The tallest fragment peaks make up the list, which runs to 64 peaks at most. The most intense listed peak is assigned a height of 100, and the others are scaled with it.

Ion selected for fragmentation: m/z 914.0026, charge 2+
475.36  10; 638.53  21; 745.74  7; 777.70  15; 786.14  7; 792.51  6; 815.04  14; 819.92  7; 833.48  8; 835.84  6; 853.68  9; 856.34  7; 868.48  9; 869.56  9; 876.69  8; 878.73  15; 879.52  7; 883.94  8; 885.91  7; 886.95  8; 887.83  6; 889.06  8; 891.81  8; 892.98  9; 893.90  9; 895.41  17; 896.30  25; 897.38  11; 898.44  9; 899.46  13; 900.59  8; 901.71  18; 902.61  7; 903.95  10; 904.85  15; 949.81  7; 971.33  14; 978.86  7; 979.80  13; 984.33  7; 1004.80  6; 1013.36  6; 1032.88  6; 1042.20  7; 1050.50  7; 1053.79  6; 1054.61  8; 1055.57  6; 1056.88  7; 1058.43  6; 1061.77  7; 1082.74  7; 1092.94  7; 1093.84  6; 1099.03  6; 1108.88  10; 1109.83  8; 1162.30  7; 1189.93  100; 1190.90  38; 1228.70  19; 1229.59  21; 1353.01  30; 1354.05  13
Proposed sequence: VVYIYPLTTPLTDFGK [90%]
Formula: C89H135N17O24
Error: +2.2 ppm
Intensity explained: 35%
Backbone bonds with an ion: 6 of 15
Protein: Thylakoid lumenal 17.9 kDa protein, chloroplastic (SELMODRAFT_405808, D8QZS1)
Species: Selaginella moellendorffii
Stretches of unproven order: V1-I4, P10-K16
Fragment annotation:
475.36  10 <?>; 638.53  21 <b5>; 745.74  7 <?>; 777.70  15 <y7>; 786.14  7 <?>; 792.51  6 <?>; 815.04  14 <?>; 819.92  7 <?>; 833.48  8 <?>; 835.84  6 <?>; 853.68  9 <?>; 856.34  7 <?>; 868.48  9 <?>; 869.56  9 <?>; 876.69  8 <?>; 878.73  15 <y8>; 879.52  7 <?>; 883.94  8 <?>; 885.91  7 <?>; 886.95  8 <?>; 887.83  6 <?>; 889.06  8 <?>; 891.81  8 <?>; 892.98  9 <?>; 893.90  9 <?>; 895.41  17 <?>; 896.30  25 <?>; 897.38  11 <?>; 898.44  9 <?>; 899.46  13 <?>; 900.59  8 <?>; 901.71  18 <?>; 902.61  7 <?>; 903.95  10 <?>; 904.85  15 <?>; 949.81  7 <b8>; 971.33  14 <?>; 978.86  7 <?>; 979.80  13 <y9>; 984.33  7 <?>; 1004.80  6 <?>; 1013.36  6 <?>; 1032.88  6 <b9-H2O>; 1042.20  7 <?>; 1050.50  7 <?>; 1053.79  6 <?>; 1054.61  8 <?>; 1055.57  6 <?>; 1056.88  7 <?>; 1058.43  6 <?>; 1061.77  7 <?>; 1082.74  7 <?>; 1092.94  7 <y10>; 1093.84  6 <?>; 1099.03  6 <?>; 1108.88  10 <?>; 1109.83  8 <?>; 1162.30  7 <?>; 1189.93  100 <y11>; 1190.90  38 <y11 isotope>; 1228.70  19 <?>; 1229.59  21 <?>; 1353.01  30 <y12>; 1354.05  13 <y12 isotope>

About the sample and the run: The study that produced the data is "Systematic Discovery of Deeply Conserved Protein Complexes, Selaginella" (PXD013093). The sample was taken from Selaginella moellendorffii. Experimental condition: run type: fraction series; material: green tissue; extract: native protein extract, size exclusion chromatography; fraction: SEC fraction 23. Peptides were generated by digestion with trypsin. Instrument | Orbitrap Fusion Lumos. Fragment m/z values are accurate only to about 0.5.